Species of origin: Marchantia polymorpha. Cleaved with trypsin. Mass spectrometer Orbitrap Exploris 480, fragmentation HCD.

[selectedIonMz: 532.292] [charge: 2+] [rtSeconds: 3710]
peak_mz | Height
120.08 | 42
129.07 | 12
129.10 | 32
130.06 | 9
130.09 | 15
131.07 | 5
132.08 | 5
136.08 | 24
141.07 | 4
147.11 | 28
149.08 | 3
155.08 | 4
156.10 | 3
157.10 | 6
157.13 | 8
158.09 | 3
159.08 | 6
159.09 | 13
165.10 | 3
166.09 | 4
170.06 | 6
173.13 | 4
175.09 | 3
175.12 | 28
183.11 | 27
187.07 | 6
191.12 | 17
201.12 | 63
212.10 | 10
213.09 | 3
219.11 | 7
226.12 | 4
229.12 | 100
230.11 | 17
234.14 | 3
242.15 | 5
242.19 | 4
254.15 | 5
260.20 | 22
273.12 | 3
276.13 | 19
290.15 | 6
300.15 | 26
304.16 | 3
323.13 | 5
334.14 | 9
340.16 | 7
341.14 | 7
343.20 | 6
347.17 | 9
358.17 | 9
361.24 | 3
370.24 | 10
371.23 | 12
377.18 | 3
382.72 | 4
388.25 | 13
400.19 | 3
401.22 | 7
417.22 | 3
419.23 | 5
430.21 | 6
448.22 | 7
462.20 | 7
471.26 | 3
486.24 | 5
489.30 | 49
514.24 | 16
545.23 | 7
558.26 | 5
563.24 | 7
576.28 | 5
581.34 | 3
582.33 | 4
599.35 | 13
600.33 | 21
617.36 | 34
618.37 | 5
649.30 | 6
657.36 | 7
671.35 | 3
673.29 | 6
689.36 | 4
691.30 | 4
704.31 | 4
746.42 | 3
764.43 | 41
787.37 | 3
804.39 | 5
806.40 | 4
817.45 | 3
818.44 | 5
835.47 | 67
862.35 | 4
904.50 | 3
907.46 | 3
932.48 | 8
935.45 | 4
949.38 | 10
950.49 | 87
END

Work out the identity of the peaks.
  147.11 y1 +K
  260.20 y2 +L
  388.25 y3 +Q
  489.30 y4 +T
  617.36 y5 +Q
  764.43 y6 +F
  382.72 y6++
  835.47 y7 +A
  950.49 y8 +D
  229.12 b2 +ID
  300.15 b3 +A
  804.39 b7
  129.10 y1-H2O
  130.09 y1-NH3
  242.19 y2-H2O
  370.24 y3-H2O
  371.23 y3-NH3
  599.35 y5-H2O
  600.33 y5-NH3
  746.42 y6-H2O
  817.45 y7-H2O
  818.44 y7-NH3
  932.48 y8-H2O
  201.12 a2
  159.08 internal DA-CO
  187.07 internal DA
  191.12 internal AF-CO
  212.10 internal QT-H2O
  219.11 internal AF
  230.11 internal QT
  242.15 internal QL
  276.13 internal FQ
  334.14 internal DAF
  340.16 internal QTQ-H2O
  343.20 internal TQL
  347.17 internal AFQ
  358.17 internal QTQ
  377.18 internal FQT
  448.22 internal AFQT
  462.20 internal DAFQ
  471.26 internal QTQL
  120.08 imm F

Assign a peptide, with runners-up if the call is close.
#1 IDAFQTQLK, probability 99%

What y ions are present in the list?
y1, y2, y3, y4, y5, y6, y7 and y8.